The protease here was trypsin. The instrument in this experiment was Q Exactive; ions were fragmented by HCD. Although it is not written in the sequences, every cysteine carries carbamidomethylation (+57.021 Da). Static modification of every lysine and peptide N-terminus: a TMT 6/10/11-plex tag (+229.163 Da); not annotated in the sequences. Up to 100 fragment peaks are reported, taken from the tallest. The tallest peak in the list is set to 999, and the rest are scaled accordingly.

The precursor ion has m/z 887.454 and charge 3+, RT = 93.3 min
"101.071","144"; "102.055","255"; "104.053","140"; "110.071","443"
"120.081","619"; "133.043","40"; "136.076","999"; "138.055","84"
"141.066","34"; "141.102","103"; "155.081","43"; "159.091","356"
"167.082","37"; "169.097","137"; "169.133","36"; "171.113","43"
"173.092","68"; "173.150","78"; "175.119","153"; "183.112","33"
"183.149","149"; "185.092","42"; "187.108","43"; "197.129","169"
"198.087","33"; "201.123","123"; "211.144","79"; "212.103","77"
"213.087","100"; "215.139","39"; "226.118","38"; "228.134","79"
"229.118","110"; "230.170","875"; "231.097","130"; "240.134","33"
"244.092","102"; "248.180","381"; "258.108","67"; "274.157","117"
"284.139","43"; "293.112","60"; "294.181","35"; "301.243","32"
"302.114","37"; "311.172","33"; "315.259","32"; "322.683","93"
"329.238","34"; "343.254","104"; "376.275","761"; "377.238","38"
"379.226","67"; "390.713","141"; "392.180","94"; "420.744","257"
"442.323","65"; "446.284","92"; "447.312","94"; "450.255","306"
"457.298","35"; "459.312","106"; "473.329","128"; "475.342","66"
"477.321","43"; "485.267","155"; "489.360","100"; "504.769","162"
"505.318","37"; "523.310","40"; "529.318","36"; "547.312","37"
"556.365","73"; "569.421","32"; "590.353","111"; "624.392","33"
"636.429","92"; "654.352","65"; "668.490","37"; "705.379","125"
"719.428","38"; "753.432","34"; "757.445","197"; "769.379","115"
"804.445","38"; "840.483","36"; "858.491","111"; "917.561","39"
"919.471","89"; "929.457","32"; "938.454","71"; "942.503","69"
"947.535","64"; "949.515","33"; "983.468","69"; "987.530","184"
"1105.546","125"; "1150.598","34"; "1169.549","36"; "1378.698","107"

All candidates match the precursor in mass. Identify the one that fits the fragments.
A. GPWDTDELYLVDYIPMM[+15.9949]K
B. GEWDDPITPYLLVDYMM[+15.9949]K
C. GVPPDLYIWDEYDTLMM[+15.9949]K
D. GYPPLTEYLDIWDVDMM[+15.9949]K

Choice D, GYPPLTEYLDIWDVDMM[+15.9949]K.

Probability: 0.95
Annotation: 136.076 (immonium Y), 230.170 (whole tag), 376.275 (y1+), 159.091 (immonium W), 450.255 (b2+), 102.055 (immonium E), 757.445 (b5+), 987.530 (b7+), 104.053 (immonium M), 1105.546 (y7-CH4SO+), 705.379 (y4-CH4SO+), 769.379 (y4+), 590.353 (y3-CH4SO+), 858.491 (b6+), 1378.698 (b10+), 459.312 (y2-CH4SO+), 392.180 (YLD internal), 919.471 (y6-CH4SO+), 983.468 (y6+), 654.352 (y3+), 523.310 (y2+), 804.445 (y5-CH4SO+), 547.312 (b3+), 840.483 (b6-H2O+), 1169.549 (y7+), 1150.598 (b8+)